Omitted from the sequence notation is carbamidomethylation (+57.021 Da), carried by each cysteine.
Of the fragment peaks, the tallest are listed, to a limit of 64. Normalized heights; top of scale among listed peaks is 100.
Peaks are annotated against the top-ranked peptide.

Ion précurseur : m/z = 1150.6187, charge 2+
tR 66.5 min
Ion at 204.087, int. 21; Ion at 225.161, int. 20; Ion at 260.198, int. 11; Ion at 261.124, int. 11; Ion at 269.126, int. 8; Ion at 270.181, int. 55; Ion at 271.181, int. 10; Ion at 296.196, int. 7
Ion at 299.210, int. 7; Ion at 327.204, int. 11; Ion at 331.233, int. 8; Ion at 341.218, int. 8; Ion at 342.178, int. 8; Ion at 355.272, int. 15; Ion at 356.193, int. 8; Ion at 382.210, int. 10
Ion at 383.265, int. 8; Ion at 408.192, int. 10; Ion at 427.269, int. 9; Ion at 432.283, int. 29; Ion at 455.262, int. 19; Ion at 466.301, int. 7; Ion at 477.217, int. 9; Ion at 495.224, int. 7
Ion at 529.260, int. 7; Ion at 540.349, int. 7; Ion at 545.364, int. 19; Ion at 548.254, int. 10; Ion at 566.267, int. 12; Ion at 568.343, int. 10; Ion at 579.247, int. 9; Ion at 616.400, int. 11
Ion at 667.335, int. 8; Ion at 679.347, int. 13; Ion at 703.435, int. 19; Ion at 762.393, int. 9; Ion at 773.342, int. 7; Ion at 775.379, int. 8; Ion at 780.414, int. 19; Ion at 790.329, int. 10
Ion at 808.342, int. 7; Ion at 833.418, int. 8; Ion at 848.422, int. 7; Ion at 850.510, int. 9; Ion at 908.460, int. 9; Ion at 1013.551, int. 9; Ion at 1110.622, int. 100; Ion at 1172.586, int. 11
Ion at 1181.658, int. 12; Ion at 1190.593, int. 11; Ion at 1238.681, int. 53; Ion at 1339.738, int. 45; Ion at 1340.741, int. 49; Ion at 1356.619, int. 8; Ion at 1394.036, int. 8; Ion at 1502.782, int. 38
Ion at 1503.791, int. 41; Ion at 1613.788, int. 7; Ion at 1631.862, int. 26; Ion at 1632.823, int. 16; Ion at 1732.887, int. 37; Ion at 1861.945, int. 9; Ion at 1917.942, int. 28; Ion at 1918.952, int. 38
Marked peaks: 1110.622 (y10) | 270.181 (b3) | 1238.681 (y12) | 1340.741 (y13 isotope) | 1339.738 (y13) | 1503.791 (y14 isotope) | 1918.952 (y19 isotope) | 1502.782 (y14) | 1732.887 (y16) | 432.283 (y4) | 1917.942 (y19) | 1631.862 (y15) | 780.414 (b9-H2O) | 545.364 (y5) | 703.435 (y7) | 355.272 (a4) | 679.347 (internal PYFSAI) | 1181.658 (y11) | 261.124 (internal PY) | 260.198 (y2) | 327.204 (internal GVIG) | 1172.586 (b13-H2O) | 1190.593 (b13) | 616.400 (y6) | 408.192 (internal PYF) | 568.343 (b7) | 1013.551 (y9) | 850.510 (y8) | 383.265 (b4) | 331.233 (y3) | 540.349 (a7) | 495.224 (internal PYFS)
Top candidate: IGVIGGATEYTGAPYFSAITALK
Assignment confidence: 0.99
Other contenders: none close
Elemental formula: C107H166N24O32; Calculated mass: 2299.2100 Da; Mass error: +5.6 ppm; Bonds covered: 17 of 22; Organism: Galleria mellonella; Observed mass: 2299.223 Da; Stretches of unproven order: I1-V3, G5-A7, L22-K23

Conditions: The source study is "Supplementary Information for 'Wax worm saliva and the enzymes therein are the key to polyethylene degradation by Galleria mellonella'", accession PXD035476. The sample is from Galleria mellonella. Saliva diluted in Tris-Cl/NaCl/DTT/glycerol buffer; tryptic peptides separated on Easy-nLC 1000 with PepMap C18 (15 cm), 60 min gradient; Q Exactive HF, data-dependent top-15 HCD, positive mode; Sequest/Proteome Discoverer search. Sample conditions: material: saliva; time: larva; medium: beeswax. The peptides result from digestion with trypsin. The data come from Q Exactive HF.